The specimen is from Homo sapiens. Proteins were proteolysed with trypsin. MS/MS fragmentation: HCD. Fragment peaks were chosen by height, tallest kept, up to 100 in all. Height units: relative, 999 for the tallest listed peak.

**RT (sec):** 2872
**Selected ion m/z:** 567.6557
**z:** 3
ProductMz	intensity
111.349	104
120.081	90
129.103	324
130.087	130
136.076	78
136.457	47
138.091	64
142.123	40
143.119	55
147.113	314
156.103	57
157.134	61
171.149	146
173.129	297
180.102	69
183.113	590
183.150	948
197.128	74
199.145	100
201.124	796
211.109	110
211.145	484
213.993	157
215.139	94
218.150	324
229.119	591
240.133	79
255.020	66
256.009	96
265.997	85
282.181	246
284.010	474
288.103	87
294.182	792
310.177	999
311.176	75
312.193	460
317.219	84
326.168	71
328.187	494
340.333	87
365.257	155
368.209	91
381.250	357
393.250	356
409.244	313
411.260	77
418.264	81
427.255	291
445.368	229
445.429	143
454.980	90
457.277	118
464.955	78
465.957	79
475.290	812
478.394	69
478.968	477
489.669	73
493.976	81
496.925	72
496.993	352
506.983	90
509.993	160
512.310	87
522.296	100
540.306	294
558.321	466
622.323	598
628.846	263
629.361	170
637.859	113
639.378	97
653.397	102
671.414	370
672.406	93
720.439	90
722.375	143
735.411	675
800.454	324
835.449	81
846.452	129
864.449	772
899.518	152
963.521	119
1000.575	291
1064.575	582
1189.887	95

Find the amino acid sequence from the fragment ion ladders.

The neutral mass is 1699.945 Da for the 3+ precursor at m/z 567.6557.

We read the y series from the C-terminus, starting from water plus a proton (19.018):
y1 147.113: +128.095 = K
y2 218.150: +71.037 = A
y3 317.219: +99.069 = V
y4 418.264: +101.045 = T
y5 475.290: +57.026 = G
y6 622.323: +147.033 = M(+15.99)
y7 735.411: +113.088 = L/I
y8 864.449: +129.038 = E
y9 963.521: +99.072 = V
y10 1064.575: +101.054 = T
Final y -> MH+: 636.38 = an unread stretch

Reading from the N-terminal end, the b series starts at a proton (1.007):
b2 229.119: +228.112 = a gap (could be D + L/I, or E + V, or M + P, in either order)
b3 328.187: +99.068 = V
b4 427.255: +99.068 = V

Joining the ladders at b 427.255 and y 1064.575: 210.13 = a gap (could be L/I + P, in either order)

From these steps alone: <gap 228.112>VV<gap 210.13>TVELM[Oxidation]GTVAK. L stands for leucine or isoleucine, which have the same mass.

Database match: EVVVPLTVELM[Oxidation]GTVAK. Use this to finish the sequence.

EV weighs 228.111, for the gap of 228.112.
PL weighs 210.137, for the gap of 210.13.
Its calculated mass is 1699.943 Da, and the precursor gives 1699.945.

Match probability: 99%
Marked peaks: 129.10 y1-H2O, 130.09 y1-NH3, 147.11 y1, 171.15 int. VV-CO, 183.15 int. PL-CO, 197.13 int. VP, 199.15 int. VV, 201.12 a2, 211.11 b2-H2O, 211.15 int. PL, 215.14 int. LT, 218.15 y2, 229.12 b2, 294.18 int. PLT-H2O, 310.18 b3-H2O, 312.19 int. PLT, 317.22 y3, 328.19 b3, 368.21 y7 2+, 409.24 b4-H2O, 411.26 int. VPLT, 418.26 y4, 427.26 b4, 457.28 y5-H2O, 475.29 y5, 540.31 int. PLTVE, 622.32 y6, 628.85 y12-H2O 2+, 637.86 y12 2+, 671.41 y7-CH4SO, 720.44 b7-H2O, 735.41 y7, 800.45 y8-CH4SO, 846.45 y8-H2O, 864.45 y8, 899.52 y9-CH4SO, 963.52 y9, 1000.58 y10-CH4SO, 1064.58 y10